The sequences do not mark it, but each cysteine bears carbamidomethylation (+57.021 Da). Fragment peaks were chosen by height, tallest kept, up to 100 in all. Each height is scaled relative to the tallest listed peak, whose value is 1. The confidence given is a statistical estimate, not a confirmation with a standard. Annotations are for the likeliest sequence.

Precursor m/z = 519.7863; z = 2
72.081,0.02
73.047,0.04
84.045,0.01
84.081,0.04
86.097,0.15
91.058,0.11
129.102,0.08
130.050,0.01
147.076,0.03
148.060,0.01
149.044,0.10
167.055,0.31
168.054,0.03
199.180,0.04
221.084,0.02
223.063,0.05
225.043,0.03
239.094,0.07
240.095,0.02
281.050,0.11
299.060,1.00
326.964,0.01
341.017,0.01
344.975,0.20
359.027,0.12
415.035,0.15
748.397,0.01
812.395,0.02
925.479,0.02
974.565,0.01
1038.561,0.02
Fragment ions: -
Putative IDs: not identified
Precursor neutral mass: 1037.558 Da

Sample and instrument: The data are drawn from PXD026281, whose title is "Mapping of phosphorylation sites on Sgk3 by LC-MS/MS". The origin of the sample is Homo sapiens. The study maps phosphorylation sites on recombinant human Sgk3 kinase purified from two expression hosts, insect Sf9 cells and human HEK 293T cells, to check stimulation loop, turn motif and hydrophobic motif phosphorylation. Each purified protein was digested with GluC and analysed by LC-MS/MS. Sample details: strain: HEK 293T cells (expression host); material: purified recombinant Sgk3 protein; extract: GluC digest. Protein digestion was performed with Glu-C. Instrument used: Q Exactive. Charge deconvolution was applied to those fragments whose charge was readable.